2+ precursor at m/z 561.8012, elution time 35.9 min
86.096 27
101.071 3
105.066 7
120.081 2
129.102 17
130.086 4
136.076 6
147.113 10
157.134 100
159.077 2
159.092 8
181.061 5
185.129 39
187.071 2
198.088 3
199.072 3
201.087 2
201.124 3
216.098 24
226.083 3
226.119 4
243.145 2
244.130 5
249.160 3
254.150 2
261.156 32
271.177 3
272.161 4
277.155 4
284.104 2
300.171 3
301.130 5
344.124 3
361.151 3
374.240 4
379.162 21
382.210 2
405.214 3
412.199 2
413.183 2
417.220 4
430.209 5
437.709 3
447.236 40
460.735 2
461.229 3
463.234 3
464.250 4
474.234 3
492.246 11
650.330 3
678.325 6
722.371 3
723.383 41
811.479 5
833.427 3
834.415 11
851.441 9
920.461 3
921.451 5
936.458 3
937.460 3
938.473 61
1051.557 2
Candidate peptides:
* ALSQYLWNK (confident, 99%)
Modified residues: none; Chemical formula: C53H79N13O14; Error: +0.8 ppm; Matched intensity: 86%; Backbone bonds with an ion: 7 of 8; Measured neutral mass: 1121.588 Da; Order not fixed by the main ion series: Y5-L6
Peaks accounted for:
86.096 27 imm L/I
101.071 3 imm Q
105.066 7 unknown
120.081 2 unknown
129.102 17 y1-H2O
130.086 4 y1-NH3
136.076 6 imm Y
147.113 10 y1
157.134 100 a2
159.077 2 unknown
159.092 8 imm W
181.061 5 unknown
185.129 39 b2
187.071 2 unknown
198.088 3 int(SQ-H2O)
199.072 3 unknown
201.087 2 unknown
201.124 3 int(LS)
216.098 24 int(SQ)
226.083 3 unknown
226.119 4 unknown
243.145 2 y2-H2O
244.130 5 y2-NH3
249.160 3 int(YL-CO)
254.150 2 b3-H2O
261.156 32 y2
271.177 3 unknown
272.161 4 b3
277.155 4 int(YL)
284.104 2 unknown
300.171 3 int(LW)
301.130 5 int(WN)
344.124 3 unknown
361.151 3 int(SQY-H2O)
374.240 4 unknown
379.162 21 int(SQY)
382.210 2 b4-H2O
405.214 3 int(QYL)
412.199 2 unknown
413.183 2 unknown
417.220 4 unknown
430.209 5 y3-NH3
437.709 3 unknown
447.236 40 y3
460.735 2 y7-H2O++
461.229 3 y7-NH3++
463.234 3 int(YLW)
464.250 4 unknown
474.234 3 unknown
492.246 11 int(LSQY)
650.330 3 unknown
678.325 6 unknown
722.371 3 unknown
723.383 41 y5
811.479 5 unknown
833.427 3 unknown
834.415 11 y6-NH3
851.441 9 y6
920.461 3 y7-H2O
921.451 5 y7-NH3
936.458 3 unknown
937.460 3 unknown
938.473 61 y7
1051.557 2 y8

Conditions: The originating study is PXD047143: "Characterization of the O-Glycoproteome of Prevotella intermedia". The sample analysed here came from Prevotella intermedia ATCC 25611 = DSM 20706. Conditions of this sample: strain: ATCC 25611. Proteolysis: trypsin. Measurements were performed with Orbitrap Fusion Lumos as the instrument.